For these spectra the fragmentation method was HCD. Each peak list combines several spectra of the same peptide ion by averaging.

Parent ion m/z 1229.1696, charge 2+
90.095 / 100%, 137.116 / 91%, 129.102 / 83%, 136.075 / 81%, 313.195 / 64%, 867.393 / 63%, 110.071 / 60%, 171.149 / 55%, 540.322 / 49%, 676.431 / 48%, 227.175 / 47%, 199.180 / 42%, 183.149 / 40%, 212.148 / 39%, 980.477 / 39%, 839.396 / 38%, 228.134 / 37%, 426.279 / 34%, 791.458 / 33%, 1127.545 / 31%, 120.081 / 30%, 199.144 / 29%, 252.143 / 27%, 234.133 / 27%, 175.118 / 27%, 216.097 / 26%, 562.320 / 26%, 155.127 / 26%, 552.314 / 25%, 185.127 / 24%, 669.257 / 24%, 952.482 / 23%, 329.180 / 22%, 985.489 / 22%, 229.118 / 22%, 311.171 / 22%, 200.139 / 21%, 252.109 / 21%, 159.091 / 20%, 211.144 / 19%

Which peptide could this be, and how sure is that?
VVSGGTDNHLFLVDLVDK(+8)NLTGK(+8) 0.99

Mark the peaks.
155.127	y1
212.148	y2
313.195	y3
426.279	y4
540.322	y5
676.431	y6
791.458	y7
199.144	b2
867.393	b9
980.477	b10
1127.545	b11
137.116	y1-H2O
171.149	a2
839.396	a9
952.482	a10
216.097	int GGT
311.171	int NLT-H2O
329.180	int NLT
110.071	immonium H
120.081	immonium F

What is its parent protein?
Serine hydroxymethyltransferase (glyA, P0A825), residues 309 to 331.

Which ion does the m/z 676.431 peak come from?
What appears at m/z 676.431 is y6, namely the last 6 residues (KNLTGK), charge 1+.